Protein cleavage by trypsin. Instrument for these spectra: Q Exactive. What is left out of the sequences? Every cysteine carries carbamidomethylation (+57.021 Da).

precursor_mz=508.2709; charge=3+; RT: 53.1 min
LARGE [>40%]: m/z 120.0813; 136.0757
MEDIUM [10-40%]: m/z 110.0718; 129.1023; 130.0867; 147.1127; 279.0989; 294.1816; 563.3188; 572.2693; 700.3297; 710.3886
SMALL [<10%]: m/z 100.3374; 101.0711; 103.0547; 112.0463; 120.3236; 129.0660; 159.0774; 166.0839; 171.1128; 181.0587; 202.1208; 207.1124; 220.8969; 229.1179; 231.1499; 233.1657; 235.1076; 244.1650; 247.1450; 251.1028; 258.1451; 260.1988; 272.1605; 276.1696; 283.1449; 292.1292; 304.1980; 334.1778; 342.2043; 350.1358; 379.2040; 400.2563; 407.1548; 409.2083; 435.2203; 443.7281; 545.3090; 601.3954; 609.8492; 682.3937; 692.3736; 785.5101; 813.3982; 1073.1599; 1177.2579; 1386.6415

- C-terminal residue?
  Lysine, i.e. K.

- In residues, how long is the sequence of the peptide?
  13 residues.

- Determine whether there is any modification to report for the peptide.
  No modification to report.

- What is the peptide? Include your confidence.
  KTGLYFIGAYDFK
Assignment confidence: very high, 99%
Competing matches: none

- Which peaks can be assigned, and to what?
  {"101.07": "GA-CO internal", "120.08": "F immonium", "129.07": "GA internal", "129.10": "y1-H2O", "130.09": "y1-NH3", "136.08": "Y immonium", "147.11": "y1", "159.08": "TG internal", "171.11": "GL internal", "207.11": "AY-CO internal", "235.11": "AY internal", "251.10": "YD-CO internal", "272.16": "TGL internal", "276.17": "y2-H2O", "279.10": "YD internal", "292.13": "GAY internal", "294.18": "y2", "334.18": "GLY internal", "350.14": "AYD internal", "400.26": "b4", "407.15": "GAYD internal", "409.21": "y3", "435.22": "TGLY internal", "545.31": "b5-H2O", "563.32": "b5", "572.27": "y4", "682.39": "a6", "692.37": "b6-H2O", "700.33": "y6", "710.39": "b6"}